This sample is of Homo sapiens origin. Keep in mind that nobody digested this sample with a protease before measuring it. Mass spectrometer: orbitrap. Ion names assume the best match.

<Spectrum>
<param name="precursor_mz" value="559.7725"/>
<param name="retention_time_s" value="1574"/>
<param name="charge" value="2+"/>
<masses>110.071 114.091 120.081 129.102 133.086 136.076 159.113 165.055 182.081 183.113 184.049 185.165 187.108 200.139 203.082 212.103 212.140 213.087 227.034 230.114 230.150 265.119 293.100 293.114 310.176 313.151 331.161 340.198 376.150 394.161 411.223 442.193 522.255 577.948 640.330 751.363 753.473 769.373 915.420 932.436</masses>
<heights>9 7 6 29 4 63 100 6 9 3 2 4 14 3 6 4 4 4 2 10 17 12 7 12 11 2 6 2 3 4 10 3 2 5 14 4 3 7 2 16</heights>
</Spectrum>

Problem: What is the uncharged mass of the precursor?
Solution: The calculation (m/z − 1.00728) × 2 returns 1117.530 Da.

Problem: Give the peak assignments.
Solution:
mz,ion
182.081,y1+ +Y
310.176,y2+ +K
411.223,y3+ +T
640.330,y5+ +TQ
769.373,y6+ +E
932.436,y7+ +Y
187.108,b2+ +SV
522.255,y4-NH3+
751.363,y6-H2O+
159.113,a2+
212.103,int. TQ-H2O
212.140,int. TK-H2O
230.114,int. TQ
230.150,int. TK
265.119,int. YE-CO
293.114,int. YE
313.151,int. TQT-H2O
331.161,int. TQT
376.150,int. YET-H2O
394.161,int. YET
136.076,imm. Y

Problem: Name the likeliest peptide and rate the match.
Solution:
  SVYETQTKY (high, 99%)

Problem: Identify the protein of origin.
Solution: Histone-lysine N-methyltransferase NSD3 (NSD3, Q9BZ95), residues 78 to 86.

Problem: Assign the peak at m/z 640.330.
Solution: That peak, m/z 640.330, is y5+: the last 5 residues (TQTKY), charge 1+.

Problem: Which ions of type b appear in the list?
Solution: b2.

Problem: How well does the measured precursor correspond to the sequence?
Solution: Calc. m/z 559.7719, error +1.2 ppm.